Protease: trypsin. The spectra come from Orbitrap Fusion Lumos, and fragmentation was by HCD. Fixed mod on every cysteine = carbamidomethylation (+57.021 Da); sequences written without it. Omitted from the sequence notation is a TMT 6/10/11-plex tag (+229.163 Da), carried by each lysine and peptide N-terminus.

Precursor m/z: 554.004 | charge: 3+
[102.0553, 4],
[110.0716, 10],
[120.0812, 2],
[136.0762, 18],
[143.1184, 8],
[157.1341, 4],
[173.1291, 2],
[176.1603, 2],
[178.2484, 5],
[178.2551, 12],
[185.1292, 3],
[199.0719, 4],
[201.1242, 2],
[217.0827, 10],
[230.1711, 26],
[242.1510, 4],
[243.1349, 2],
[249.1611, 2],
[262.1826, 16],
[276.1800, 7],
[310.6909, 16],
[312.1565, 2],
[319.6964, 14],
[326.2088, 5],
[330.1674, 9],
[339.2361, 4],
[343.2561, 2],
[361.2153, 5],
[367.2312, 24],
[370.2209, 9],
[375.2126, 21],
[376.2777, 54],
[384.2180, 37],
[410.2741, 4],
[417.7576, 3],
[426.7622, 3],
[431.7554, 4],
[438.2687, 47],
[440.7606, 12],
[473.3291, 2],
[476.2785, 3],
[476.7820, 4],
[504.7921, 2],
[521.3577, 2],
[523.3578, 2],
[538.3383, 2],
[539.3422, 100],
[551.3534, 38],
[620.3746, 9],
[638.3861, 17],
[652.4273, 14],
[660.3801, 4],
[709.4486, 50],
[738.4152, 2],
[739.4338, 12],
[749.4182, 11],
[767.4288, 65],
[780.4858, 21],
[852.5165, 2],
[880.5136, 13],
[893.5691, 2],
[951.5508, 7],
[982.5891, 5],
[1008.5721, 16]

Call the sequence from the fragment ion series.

Precursor at m/z 554.004 and 3+, hence neutral mass 1658.990 Da.

y series, reading in from the C-terminus, initial value water plus a proton (19.018):
y1 376.2777: +357.2599 = K(+229.16)
y2 539.3422: +163.0645 = Y
y3 652.4273: +113.0851 = L/I
y4 709.4486: +57.0213 = G
y5 780.4858: +71.0372 = A
y6 893.5691: +113.0833 = L/I
Last y ion to MH+: 766.43 = a gap, left open

In the b series, reading runs from the N-terminus and begins at a proton (1.007):
b1 367.2312: +366.2239 = H with the terminal +229.16
b2 438.2687: +71.0375 = A
b3 551.3534: +113.0847 = L/I
b4 638.3861: +87.0327 = S
b5 767.4288: +129.0427 = E
b6 880.5136: +113.0848 = L/I
b7 951.5508: +71.0372 = A
b8 1008.5721: +57.0213 = G
Final b -> MH+ less water: 633.41 = a gap, left open

The match is the peptide HAISELAGLYK. Its calculated mass is 1658.976 Da. Note that the steps do not separate L from I.

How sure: 0.99
Fragment ions: 102.0553 (Imm-E), 110.0716 (Imm-H), 136.0762 (Imm-Y), 157.1341 (internal AI-CO), 173.1291 (internal IS-CO), 185.1292 (internal AI), 199.0719 (internal SE-H2O), 201.1242 (internal IS), 217.0827 (internal SE), 230.1711 (tag ion), 242.1510 (internal LAG), 243.1349 (internal EL), 276.1800 (b3++), 310.6909 (b4-H2O++), 312.1565 (internal ISE-H2O), 319.6964 (b4++), 330.1674 (internal ISE), 339.2361 (a1), 367.2312 (b1), 375.2126 (b5-H2O++), 376.2777 (y1), 384.2180 (b5++), 410.2741 (a2), 431.7554 (b6-H2O++), 438.2687 (b2), 440.7606 (b6++), 476.2785 (b7++), 476.7820 (b7++ iso1), 504.7921 (b8++), 523.3578 (a3), 539.3422 (y2), 551.3534 (b3), 620.3746 (b4-H2O), 638.3861 (b4), 652.4273 (y3), 709.4486 (y4), 739.4338 (a5), 749.4182 (b5-H2O), 767.4288 (b5), 780.4858 (y5), 852.5165 (a6), 880.5136 (b6), 893.5691 (y6), 951.5508 (b7), 1008.5721 (b8)